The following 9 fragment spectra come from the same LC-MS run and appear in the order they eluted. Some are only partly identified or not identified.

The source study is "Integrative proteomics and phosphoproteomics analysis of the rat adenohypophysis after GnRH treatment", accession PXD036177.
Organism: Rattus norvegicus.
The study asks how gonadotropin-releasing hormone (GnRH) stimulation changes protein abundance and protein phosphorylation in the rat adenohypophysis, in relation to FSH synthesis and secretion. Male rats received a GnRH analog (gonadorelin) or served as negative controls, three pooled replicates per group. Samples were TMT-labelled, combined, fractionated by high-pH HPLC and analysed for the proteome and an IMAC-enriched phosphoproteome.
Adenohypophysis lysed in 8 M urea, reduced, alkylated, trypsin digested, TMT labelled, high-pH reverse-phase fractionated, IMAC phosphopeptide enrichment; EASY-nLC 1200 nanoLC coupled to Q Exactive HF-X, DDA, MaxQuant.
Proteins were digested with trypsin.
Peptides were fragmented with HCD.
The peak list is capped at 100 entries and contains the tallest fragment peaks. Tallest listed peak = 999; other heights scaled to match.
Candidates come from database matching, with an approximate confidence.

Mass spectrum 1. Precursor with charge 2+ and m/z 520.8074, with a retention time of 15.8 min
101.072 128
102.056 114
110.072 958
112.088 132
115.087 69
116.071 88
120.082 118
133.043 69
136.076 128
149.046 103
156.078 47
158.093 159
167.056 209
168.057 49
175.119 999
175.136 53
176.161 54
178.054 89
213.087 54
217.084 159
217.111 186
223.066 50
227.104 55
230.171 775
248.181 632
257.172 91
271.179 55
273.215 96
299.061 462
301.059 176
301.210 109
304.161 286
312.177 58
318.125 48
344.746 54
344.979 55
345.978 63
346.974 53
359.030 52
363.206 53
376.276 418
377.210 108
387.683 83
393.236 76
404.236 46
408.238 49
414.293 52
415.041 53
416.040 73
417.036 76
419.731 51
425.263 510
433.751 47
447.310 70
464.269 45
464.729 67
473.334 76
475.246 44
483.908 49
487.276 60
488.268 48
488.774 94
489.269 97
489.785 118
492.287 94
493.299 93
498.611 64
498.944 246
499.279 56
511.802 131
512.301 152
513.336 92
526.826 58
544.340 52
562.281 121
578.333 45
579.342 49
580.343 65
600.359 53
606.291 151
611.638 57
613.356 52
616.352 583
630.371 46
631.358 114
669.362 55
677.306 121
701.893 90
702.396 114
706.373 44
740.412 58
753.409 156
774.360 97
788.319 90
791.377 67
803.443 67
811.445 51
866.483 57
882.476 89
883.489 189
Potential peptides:
* [+229.1629]-AISDHIR: fair
Observed mass: 1039.600 Da
Ions assigned:
110.072,imm H
112.088,imm R-NH3
158.093,y1-NH3
175.119,y1
230.171,cleaved tag
271.179,y2-NH3
273.215,a1
301.210,b1
377.210,b5++
408.238,y3-NH3
414.293,b2
425.263,y3
433.751,b6++
473.334,a3
511.802,p-H2O++
512.301,p-NH3++
616.352,b4
740.412,y6
753.409,b5
866.483,b6

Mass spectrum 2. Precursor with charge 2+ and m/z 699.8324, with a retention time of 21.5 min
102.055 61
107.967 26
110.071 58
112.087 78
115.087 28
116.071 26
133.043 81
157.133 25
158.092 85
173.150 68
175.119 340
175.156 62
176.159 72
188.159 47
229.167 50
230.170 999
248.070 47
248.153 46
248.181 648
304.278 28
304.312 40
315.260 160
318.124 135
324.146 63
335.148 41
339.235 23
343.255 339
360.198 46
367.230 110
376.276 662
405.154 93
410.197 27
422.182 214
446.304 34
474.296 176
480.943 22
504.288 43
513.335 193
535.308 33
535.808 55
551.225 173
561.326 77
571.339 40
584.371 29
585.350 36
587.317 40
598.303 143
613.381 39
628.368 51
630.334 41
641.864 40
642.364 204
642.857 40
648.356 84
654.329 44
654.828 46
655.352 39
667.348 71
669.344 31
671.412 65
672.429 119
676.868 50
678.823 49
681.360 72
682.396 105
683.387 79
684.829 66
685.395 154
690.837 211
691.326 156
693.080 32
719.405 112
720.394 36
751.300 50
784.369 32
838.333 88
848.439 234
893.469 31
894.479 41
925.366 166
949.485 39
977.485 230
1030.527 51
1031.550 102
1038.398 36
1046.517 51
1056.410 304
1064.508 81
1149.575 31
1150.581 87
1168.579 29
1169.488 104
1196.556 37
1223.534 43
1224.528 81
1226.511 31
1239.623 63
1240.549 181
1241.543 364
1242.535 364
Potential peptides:
* [+229.1629]-LMSSAEESC[+57.0215]R: firm
Modifications: a TMT 6/10/11-plex tag on the N-terminus and carbamidomethylation on C9
Source protein: Integrator complex subunit 1 (Ints1, F1M8D7)
Protein's organism: Rattus norvegicus
Observed mass: 1397.650 Da
Ions assigned:
102.055,imm E
112.087,imm R-NH3
133.043,imm C(cam)
158.092,y1-NH3
175.119,y1
230.170,cleaved tag
315.260,a1
318.124,y2-NH3
335.148,y2
343.255,b1
405.154,y3-NH3
422.182,y3
446.304,a2
474.296,b2
551.225,y4
561.326,b3
648.356,b4
690.837,p-H2O++
691.326,p-NH3++
719.405,b5
751.300,y6
838.333,y7
848.439,b6
925.366,y8
949.485,a7
977.485,b7
1038.398,y9-H2O
1046.517,b8-H2O
1056.410,y9
1064.508,b8
1196.556,a9
1224.528,b9

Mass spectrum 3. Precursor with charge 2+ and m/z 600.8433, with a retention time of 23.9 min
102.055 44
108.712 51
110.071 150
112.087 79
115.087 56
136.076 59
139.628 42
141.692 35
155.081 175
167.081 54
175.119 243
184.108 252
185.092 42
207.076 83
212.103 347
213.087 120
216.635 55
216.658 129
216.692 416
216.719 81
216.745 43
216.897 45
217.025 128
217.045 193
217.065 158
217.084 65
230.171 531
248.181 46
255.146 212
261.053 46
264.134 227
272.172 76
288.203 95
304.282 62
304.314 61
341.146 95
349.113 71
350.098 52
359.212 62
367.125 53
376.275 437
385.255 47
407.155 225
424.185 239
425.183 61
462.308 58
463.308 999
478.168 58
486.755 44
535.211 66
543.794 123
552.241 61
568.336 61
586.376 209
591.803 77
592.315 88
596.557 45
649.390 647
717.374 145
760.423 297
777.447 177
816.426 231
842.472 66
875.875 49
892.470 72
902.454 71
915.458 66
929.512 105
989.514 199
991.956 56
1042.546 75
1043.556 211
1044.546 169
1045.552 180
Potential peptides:
* [+229.1629]-EESAAVLPR: good
Modifications: a TMT 6/10/11-plex tag on the N-terminus
Source protein: Receptor-type tyrosine-protein phosphatase-like N (Ptprn, Q63259)
Protein's organism: Rattus norvegicus
Observed mass: 1199.672 Da
Ions assigned:
102.055,imm E
112.087,imm R-NH3
175.119,y1
230.171,cleaved tag
255.146,y2-NH3
272.172,y2
359.212,b1
385.255,y3
816.426,b6
842.472,y8
929.512,b7

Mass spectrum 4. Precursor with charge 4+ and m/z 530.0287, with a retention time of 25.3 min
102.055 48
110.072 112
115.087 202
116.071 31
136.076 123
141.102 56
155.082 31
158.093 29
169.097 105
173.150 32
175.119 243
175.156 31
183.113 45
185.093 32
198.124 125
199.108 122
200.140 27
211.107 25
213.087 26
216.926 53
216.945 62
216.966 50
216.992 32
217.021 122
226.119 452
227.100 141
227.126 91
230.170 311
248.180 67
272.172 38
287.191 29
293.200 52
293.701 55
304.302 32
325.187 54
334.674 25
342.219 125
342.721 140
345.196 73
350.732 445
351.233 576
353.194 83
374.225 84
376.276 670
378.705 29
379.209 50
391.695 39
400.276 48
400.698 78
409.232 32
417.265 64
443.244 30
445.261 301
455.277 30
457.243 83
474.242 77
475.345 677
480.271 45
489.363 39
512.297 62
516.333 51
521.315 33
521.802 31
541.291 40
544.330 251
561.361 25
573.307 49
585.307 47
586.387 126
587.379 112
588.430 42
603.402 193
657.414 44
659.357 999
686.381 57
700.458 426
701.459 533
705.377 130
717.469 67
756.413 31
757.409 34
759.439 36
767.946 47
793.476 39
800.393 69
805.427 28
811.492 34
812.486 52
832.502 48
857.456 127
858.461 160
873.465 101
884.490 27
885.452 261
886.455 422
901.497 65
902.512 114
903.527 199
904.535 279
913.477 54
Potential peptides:
* [+229.1629]-HSMTNLPAYPAPQAPHR: firm
Modifications: a TMT 6/10/11-plex tag on the N-terminus
Source protein: E3 ubiquitin-protein ligase (Dtx2, A6J094)
Protein's organism: Rattus norvegicus
Observed mass: 2116.086 Da
Ions assigned:
110.072,imm H
136.076,imm Y
158.093,y1-NH3
175.119,y1
230.170,cleaved tag
334.674,b4-H2O++
353.194,y6++
391.695,b5-H2O++
400.698,b5++
409.232,y3
457.243,b6++
480.271,y4
541.291,b8++
585.307,b3
659.357,y12++
705.377,y6
800.393,b5
873.465,y8
913.477,b6

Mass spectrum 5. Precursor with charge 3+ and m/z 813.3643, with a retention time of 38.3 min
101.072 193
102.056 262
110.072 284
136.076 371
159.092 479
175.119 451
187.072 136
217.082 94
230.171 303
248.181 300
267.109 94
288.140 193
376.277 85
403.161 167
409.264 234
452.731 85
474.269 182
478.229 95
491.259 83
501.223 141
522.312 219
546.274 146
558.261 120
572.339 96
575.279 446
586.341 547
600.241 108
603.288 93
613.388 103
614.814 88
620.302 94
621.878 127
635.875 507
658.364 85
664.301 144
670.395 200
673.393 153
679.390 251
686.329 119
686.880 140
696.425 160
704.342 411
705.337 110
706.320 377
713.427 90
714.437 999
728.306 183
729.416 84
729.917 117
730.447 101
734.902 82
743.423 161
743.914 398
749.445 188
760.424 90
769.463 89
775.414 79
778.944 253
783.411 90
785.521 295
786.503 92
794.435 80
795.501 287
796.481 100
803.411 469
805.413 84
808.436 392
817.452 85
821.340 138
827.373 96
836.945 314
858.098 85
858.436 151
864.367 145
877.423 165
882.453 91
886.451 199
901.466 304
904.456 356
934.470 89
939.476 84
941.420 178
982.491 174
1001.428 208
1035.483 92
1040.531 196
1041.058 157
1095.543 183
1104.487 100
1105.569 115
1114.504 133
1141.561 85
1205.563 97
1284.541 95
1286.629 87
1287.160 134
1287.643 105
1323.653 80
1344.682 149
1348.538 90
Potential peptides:
* [+229.1629]-NSDGTVTWDEYNVQM[+15.9949]YDR: firm
Modifications: a TMT 6/10/11-plex tag on the N-terminus and oxidation on M15
Source protein: Reticulocalbin-2 (Rcn2, Q62703)
Protein's organism: Rattus norvegicus
Observed mass: 2437.071 Da
Ions assigned:
101.072,imm Q
102.056,imm E
136.076,imm Y
159.092,imm W
175.119,y1
230.171,cleaved tag
403.161,int. TWD
546.274,b3
600.241,y4
603.288,b4
686.329,b5-H2O
704.342,b5
728.306,y5
775.414,a6
803.411,b6
827.373,y6
877.423,y7-CH4SO
886.451,b7-H2O
904.456,b7
941.420,y7
1104.487,y8
1205.563,b9
1348.538,y10

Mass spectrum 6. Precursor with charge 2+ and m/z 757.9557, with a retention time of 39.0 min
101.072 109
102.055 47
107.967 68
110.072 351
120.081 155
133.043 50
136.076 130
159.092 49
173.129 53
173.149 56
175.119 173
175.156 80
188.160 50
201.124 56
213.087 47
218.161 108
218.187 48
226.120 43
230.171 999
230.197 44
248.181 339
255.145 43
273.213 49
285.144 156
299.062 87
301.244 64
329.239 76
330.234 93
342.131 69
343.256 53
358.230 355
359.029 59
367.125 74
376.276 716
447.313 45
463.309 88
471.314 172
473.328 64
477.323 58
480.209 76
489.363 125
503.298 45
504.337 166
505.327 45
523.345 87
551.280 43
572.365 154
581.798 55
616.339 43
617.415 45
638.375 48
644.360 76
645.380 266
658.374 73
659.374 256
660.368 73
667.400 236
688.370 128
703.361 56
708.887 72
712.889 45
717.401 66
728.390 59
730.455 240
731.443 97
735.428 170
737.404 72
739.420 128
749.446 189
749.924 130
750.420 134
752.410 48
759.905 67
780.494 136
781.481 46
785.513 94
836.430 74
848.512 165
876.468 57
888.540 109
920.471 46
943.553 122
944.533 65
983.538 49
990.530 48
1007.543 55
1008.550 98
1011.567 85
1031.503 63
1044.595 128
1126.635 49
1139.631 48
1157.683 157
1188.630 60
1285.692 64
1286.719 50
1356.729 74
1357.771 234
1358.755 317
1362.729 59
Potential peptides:
* [+229.1629]-QLTYIYQK[+229.1629]: firm
Modifications: a TMT 6/10/11-plex tag on the N-terminus and a TMT 6/10/11-plex tag on K8
Source protein: Peroxisomal carnitine O-octanoyltransferase (Crot, P11466)
Protein's organism: Rattus norvegicus
Observed mass: 1513.897 Da
Ions assigned:
101.072,imm Q
136.076,imm Y
230.171,cleaved tag
330.234,a1
358.230,b1
376.276,y1
471.314,b2
504.337,y2
572.365,b3
667.400,y3
735.428,b4
749.446,p-NH3++
780.494,y4
848.512,b5
943.553,y5
1011.567,b6
1044.595,y6
1139.631,b7
1157.683,y7

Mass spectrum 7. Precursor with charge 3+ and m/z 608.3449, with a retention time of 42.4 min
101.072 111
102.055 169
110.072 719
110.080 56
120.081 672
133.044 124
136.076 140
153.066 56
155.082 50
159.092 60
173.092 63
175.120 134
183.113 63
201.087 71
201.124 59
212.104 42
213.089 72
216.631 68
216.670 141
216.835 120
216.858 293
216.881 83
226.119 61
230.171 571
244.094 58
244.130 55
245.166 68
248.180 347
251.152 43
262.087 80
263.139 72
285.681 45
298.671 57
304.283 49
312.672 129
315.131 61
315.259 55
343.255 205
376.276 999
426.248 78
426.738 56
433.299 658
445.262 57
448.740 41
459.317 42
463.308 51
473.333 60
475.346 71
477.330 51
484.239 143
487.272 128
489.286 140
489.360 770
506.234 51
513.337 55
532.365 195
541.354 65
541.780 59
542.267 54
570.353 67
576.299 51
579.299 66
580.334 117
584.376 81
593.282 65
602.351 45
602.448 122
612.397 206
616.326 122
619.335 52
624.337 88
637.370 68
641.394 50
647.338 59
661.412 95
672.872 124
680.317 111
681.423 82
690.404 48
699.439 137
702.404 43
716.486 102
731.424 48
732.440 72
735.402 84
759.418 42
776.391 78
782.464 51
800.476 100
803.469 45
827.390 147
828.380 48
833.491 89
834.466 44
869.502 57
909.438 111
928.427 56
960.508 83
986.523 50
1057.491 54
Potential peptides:
* [+229.1629]-LPTASTC[+57.0215]M[+15.9949]NLLK[+229.1629]: firm
Modifications: a TMT 6/10/11-plex tag on the N-terminus, carbamidomethylation on C7, oxidation on M8 and a TMT 6/10/11-plex tag on K12
Observed mass: 1822.013 Da
Ions assigned:
133.044,imm C(cam)
230.171,cleaved tag
315.259,a1
343.255,b1
376.276,y1
489.360,y2
541.354,b3
602.448,y3
612.397,b4
681.423,b5-H2O
716.486,y4
782.464,b6-H2O
800.476,b6
960.508,b7
Likely co-fragmented peptide: [+229.1629]-M[+15.9949]TDSFTEQADQVTAEVGK[+229.1629] (4+), giving y2 433.299, y3 532.365, b3 593.282, y4 661.412, b4 680.317, y6 833.491, b6 928.427

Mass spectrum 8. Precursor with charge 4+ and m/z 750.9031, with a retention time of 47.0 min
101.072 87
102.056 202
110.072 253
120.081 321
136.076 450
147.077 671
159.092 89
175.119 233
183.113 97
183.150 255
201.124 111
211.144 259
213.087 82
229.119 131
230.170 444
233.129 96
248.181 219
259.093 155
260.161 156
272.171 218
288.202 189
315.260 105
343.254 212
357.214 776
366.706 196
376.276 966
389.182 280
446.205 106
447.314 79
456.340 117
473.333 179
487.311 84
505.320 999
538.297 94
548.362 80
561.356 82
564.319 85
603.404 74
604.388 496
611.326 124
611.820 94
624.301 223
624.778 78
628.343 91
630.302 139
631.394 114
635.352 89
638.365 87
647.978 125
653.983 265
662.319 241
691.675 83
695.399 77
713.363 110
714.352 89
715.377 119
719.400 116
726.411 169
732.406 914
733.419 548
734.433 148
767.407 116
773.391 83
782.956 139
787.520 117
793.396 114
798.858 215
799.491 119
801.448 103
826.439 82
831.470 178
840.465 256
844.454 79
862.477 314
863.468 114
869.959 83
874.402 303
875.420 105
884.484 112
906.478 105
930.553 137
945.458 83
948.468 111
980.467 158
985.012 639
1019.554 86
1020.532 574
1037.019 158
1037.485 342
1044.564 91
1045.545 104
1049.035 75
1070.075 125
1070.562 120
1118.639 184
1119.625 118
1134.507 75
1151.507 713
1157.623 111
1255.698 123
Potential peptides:
* [+229.1629]-SYSPELIVHPVLDSSDAVEEVEK[+229.1629]: firm
Modifications: a TMT 6/10/11-plex tag on the N-terminus and a TMT 6/10/11-plex tag on K23
Observed mass: 2999.583 Da
Ions assigned:
102.056,imm E
110.072,imm H
136.076,imm Y
230.170,cleaved tag
376.276,y1
487.311,y2-H2O
505.320,y2
604.388,y3
628.343,b9++
726.411,b11++
782.956,b12++
793.396,b5
831.470,b13-H2O++
840.465,b13++
844.454,y5-H2O
862.477,y5
906.478,b6
985.012,b16++
1019.554,b7
1020.532,b17++
1070.075,b18++
1118.639,b8
1255.698,b9

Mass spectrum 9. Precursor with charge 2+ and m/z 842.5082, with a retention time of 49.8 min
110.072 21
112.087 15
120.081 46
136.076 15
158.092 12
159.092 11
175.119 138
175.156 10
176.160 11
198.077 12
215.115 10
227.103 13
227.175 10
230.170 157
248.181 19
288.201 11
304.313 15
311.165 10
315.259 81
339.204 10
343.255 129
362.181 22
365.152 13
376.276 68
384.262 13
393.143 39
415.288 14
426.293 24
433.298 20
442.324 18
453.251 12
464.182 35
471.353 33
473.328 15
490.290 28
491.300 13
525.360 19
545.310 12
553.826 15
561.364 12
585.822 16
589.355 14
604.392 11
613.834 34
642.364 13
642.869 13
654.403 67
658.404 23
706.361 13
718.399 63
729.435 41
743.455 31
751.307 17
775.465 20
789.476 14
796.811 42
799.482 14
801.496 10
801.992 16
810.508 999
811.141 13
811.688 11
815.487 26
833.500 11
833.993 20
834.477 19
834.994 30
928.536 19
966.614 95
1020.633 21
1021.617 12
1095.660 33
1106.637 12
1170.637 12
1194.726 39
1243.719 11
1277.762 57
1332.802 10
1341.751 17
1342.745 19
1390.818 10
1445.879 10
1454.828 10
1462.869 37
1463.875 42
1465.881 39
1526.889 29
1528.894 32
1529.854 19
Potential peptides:
* [+229.1629]-LM[+15.9949]VEPLQNILIR: firm
Modifications: a TMT 6/10/11-plex tag on the N-terminus and oxidation on M2
Observed mass: 1683.002 Da
Ions assigned:
112.087,imm R-NH3
158.092,y1-NH3
175.119,y1
230.170,cleaved tag
288.201,y2
315.259,a1
339.204,int. PLQ
343.255,b1
384.262,y3-NH3
426.293,b2-CH4SO
490.290,b2
525.360,b3-CH4SO
561.364,a3
589.355,b3
654.403,b4-CH4SO
718.399,b4
810.508,p-CH4SO++
833.500,p-H2O++
833.993,p-NH3++
928.536,b6
966.614,y8
1095.660,y9
1106.637,b8-CH4SO
1170.637,b8
1194.726,y10
1277.762,y11-CH4SO
1332.802,b10-CH4SO
1341.751,y11
1342.745,y11 iso1